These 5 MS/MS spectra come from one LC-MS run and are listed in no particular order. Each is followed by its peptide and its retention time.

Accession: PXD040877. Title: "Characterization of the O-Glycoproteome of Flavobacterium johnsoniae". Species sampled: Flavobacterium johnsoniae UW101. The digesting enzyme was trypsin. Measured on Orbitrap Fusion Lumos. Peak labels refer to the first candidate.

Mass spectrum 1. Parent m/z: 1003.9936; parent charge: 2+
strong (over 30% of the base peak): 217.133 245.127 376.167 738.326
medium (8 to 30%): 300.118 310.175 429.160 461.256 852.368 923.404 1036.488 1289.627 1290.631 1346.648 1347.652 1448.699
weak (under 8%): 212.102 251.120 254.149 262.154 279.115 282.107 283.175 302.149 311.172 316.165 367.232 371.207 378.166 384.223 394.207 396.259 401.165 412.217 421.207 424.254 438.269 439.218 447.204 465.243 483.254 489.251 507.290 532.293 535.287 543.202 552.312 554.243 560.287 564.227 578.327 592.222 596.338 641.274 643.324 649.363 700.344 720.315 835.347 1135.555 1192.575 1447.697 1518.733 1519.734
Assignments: 245.127 b2+, 738.326 y6+, 376.167 b3+, 217.133 a2+, 923.404 y8+, 852.368 y7+, 1290.631 y12+ M+1, 429.160 internal PSDE, 1036.488 y9+, 1289.627 y12+, 1347.652 y13+ M+1, 310.175 y2+, 300.118 internal PSD, 1448.699 y14+ M+1, 1346.648 y13+, 461.256 a4+, 489.251 b4+, 421.207 y3-H2O+, 592.222 internal PSDEY, 316.165 internal MIA, 1519.734 y15+ M+1, 720.315 y6-H2O+, 254.149 internal PGV, 439.218 y3+, 1447.697 y14+, 532.293 a5+, 554.243 y4+, 560.287 b5+, 835.347 y7-NH3+, 641.274 y5+, 552.312 internal PGVIAN, 279.115 internal FM, 1518.733 y15+, 212.102 internal NP, 643.324 b6-H2O+, 251.120 internal FM-CO, 438.269 internal PGVIA, 311.172 internal GPGV, 367.232 internal PGVI, 282.107 internal PSD-H2O, 1192.575 y11+, 1135.555 y10+, 700.344 b7-H2O+
Peptide: PFMIATGPGVIANPSDEYK
Match confidence: almost certain
tR = 38.6 min

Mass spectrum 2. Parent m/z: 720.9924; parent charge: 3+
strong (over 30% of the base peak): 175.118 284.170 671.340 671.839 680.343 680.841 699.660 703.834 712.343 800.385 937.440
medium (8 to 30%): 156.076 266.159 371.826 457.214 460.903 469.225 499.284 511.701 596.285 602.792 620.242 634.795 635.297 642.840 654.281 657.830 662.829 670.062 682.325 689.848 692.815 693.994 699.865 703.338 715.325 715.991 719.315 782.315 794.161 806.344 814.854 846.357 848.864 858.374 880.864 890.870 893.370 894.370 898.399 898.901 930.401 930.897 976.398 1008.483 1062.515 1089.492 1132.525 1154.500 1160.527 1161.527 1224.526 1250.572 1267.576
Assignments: 937.440 y8+, 800.385 y7+, 284.170 y2+, 699.660 p-CH4SO+++, 620.242 b5+, 266.159 y2-H2O+, 1224.526 b11+, 457.214 b4+, 880.864 b16-H2O++, 715.325 p-NH3+++, 806.344 b7+, 894.370 b8+ M+1, 930.897 b17-NH3++, 1161.527 b11-CH4SO+ M+1, 893.370 b8+, 511.701 b9-H2O++, 719.315 b6+, 846.357 b15++, 1160.527 b11-CH4SO+, 1089.492 b10-CH4SO+, 1008.483 y9+, 469.225 y8++, 1250.572 y11-H2O+, 930.401 b17-H2O++, 635.297 y11++ M+1, 782.315 b14++, 634.795 y11++
Peptide: RNADM(+31.99)VSSM(+15.99)LAHSDQSVHK
Match confidence: highly likely
tR = 20.5 min

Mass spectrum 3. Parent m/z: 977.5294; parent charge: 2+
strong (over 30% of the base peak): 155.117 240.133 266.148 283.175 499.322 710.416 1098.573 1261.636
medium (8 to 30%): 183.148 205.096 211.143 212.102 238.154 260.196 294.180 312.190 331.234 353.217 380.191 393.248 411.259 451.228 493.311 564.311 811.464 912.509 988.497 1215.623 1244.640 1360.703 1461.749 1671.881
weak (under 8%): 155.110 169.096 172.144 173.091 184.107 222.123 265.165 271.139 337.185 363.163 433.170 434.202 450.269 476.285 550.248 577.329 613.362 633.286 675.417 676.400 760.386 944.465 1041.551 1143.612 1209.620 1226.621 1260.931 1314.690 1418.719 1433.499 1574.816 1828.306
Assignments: 155.117 b1+, 710.416 y7+, 499.322 y5+, 283.175 b2+, 266.148 b2-NH3+, 240.133 internal PAA, 1098.573 y11+, 1261.636 y12+, 1671.881 y16+, 312.190 internal PIT, 212.102 internal PN, 294.180 internal PIT-H2O, 183.148 internal PI-CO, 912.509 y9+, 1461.749 y14+, 451.228 internal PNPAA, 493.311 b4+, 380.191 internal PNPA, 811.464 y8+, 211.143 internal PI, 411.259 internal PITV, 1360.703 y13+, 331.234 y3+, 1244.640 b11+, 353.217 internal PAAL, 260.196 y2+, 564.311 internal PNPAAL, 476.285 b4-NH3+, 1041.551 y10+, 265.165 b2-H2O+, 169.096 internal PA, 675.417 b6-H2O+, 577.329 b5-NH3+, 676.400 b6-NH3+, 613.362 y6+, 184.107 internal PN-CO
Peptide: (+26.02)-KQPITVYGETTPNPAALK
Match confidence: highly likely
tR = 32.5 min

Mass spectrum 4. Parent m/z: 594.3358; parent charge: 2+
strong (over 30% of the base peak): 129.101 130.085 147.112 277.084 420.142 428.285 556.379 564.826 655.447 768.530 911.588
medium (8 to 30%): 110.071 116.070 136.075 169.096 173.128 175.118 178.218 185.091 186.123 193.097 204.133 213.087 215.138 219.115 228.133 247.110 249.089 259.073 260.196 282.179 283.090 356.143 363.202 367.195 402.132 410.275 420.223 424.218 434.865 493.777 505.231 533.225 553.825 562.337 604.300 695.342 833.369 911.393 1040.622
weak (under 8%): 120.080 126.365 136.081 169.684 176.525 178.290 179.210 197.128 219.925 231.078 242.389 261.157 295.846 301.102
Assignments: 428.285 y4+, 420.142 b3+, 277.084 b2+, 129.101 y1-H2O+, 655.447 y6+, 768.530 y7+, 556.379 y5+, 911.588 y8+, 147.112 y1+, 130.085 y1-NH3+, 562.337 p-CH4SO++, 356.143 b3-CH4SO+, 249.089 a2+, 410.275 y4-H2O+, 169.096 internal PA, 259.073 b2-H2O+, 533.225 b4+, 260.196 y2+, 282.179 internal PAI, 402.132 b3-H2O+, 1040.622 y9+, 505.231 a4+, 213.087 b2-CH4SO+
Peptide: M(+15.99)EE(+14.02)LVKPAIK
Match confidence: highly likely
tR = 24.9 min

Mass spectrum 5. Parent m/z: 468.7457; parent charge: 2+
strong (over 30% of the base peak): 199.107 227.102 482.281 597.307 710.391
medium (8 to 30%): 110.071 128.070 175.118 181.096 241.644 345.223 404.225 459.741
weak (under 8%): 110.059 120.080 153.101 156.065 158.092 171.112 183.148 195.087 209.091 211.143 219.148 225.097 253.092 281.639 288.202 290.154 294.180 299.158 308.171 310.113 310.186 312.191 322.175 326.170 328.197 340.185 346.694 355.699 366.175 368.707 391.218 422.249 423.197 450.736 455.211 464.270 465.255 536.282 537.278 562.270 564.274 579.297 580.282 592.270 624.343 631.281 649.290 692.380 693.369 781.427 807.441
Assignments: 482.281 y4+, 199.107 a2+, 227.102 b2+, 597.307 y5+, 710.391 y6+, 345.223 y3+, 175.118 y1+, 241.644 y4++, 459.741 p-H2O++, 128.070 a1+, 110.071 imm. H, 209.091 b2-H2O+, 299.158 y5++, 355.699 y6++, 465.255 y4-NH3+, 781.427 y7+, 692.380 y6-H2O+, 455.211 b4+, 253.092 internal DH, 391.218 y7++, 580.282 y5-NH3+, 579.297 y5-H2O+, 693.369 y6-NH3+, 340.185 b3+, 649.290 b6+, 288.202 y2+, 225.097 internal DH-CO, 423.197 internal LDHG, 312.191 a3+, 195.087 internal HG, 346.694 y6-H2O++, 171.112 internal GL, 310.113 internal DHG, 158.092 y1-NH3+, 366.175 internal LDH, 290.154 y5-H2O++, 464.270 y4-H2O+, 592.270 b5+, 328.197 y3-NH3+, 631.281 b6-H2O+, 322.175 b3-H2O+, 564.274 a5+, 308.171 internal HGL, 156.065 b1+
Peptide: (+26.02)-EALDHGLR
Match confidence: highly likely
tR = 24.6 min